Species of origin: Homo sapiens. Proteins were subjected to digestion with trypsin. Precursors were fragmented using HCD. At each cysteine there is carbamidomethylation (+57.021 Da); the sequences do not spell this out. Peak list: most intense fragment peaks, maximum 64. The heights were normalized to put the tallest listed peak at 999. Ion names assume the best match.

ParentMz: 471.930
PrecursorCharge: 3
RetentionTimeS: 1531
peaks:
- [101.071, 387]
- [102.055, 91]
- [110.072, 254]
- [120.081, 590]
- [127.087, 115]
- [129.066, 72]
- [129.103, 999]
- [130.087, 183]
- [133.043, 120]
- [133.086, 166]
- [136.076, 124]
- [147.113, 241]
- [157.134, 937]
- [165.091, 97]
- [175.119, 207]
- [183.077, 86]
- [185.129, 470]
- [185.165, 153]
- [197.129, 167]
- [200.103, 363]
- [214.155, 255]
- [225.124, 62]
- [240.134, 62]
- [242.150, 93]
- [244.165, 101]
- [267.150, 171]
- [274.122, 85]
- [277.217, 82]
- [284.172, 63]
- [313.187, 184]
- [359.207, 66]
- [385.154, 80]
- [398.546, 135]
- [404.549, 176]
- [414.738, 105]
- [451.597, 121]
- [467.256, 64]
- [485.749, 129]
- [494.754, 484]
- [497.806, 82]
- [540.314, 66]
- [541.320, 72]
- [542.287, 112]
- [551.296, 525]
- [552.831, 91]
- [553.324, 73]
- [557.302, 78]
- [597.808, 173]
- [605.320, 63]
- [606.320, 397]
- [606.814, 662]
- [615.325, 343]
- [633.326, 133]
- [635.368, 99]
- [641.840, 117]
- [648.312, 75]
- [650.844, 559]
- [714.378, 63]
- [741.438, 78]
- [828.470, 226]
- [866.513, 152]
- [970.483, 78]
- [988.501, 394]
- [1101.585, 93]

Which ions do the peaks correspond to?
147.113 [y1 +K] | 284.172 [y2 +H] | 541.320 [y4 +RT] | 741.438 [y6 +SI] | 828.470 [y7 +S] | 414.738 [y7^2] | 988.501 [y8 +C] | 494.754 [y8^2] | 1101.585 [y9 +I] | 551.296 [y9^2] | 615.325 [y10^2 +Q] | 650.844 [y11^2 +A] | 185.129 [b2 +LA] | 313.187 [b3 +Q] | 129.103 [y1-H2O] | 130.087 [y1-NH3] | 970.483 [y8-H2O] | 485.749 [y8-H2O^2] | 542.287 [y9-H2O^2] | 606.320 [y10-H2O^2] | 606.814 [y10-NH3^2] | 641.840 [y11-H2O^2] | 157.134 [a2] | 200.103 [int AQ] | 214.155 [int QI-CO] | 242.150 [int QI] | 274.122 [int IC] | 101.071 [Imm-Q] | 110.072 [Imm-H] | 133.043 [Imm-C(cam)]

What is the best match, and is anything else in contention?
LAQICSSIRTHK (prob. 90%)

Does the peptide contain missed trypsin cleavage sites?
The enzyme failed to cut after R9, giving a count of 1.

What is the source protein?
Borealin (CDCA8, Q53HL2), residues 269 to 280.